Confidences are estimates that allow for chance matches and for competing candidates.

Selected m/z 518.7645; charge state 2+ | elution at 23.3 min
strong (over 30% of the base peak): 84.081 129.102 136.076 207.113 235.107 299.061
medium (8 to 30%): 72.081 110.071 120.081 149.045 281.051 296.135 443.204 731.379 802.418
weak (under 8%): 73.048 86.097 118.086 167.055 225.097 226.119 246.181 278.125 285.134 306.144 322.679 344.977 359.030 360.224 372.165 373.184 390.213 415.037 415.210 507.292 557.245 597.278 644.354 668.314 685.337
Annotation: a2 207.113, imm Y 136.076, b2 235.107, imm K-NH3 84.081, imm H 110.071, imm V 72.081, ASH internal 296.135, y7 802.418, ASHF internal 443.204, y6 731.379, imm F 120.081, y5 644.354, SH internal 225.097, y2 246.181, HF internal 285.134, y4 507.292, y1 118.086, b3 306.144, SHF internal 372.165, y3 360.224, FNK internal 390.213, ASH-H2O internal 278.125, y5++ 322.679
Candidates:
#1 AYASHFNKV	99%
Theoretical neutral mass: 1035.5138 Da

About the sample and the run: The sample originates from Homo sapiens. Immunopeptidomics study profiling the HLA class I ligandome (peptides presented by HLA class I) of the colorectal cancer cell line HCT15 carrying beta-2-microglobulin (HCT15/b2m). HLA class I complexes were immunoprecipitated with the W6/32 antibody and the eluted peptides analysed by LC-MS/MS; a single run is deposited. The spectra come from peptides that were not subjected to protease digestion. The spectra were recorded on Q Exactive.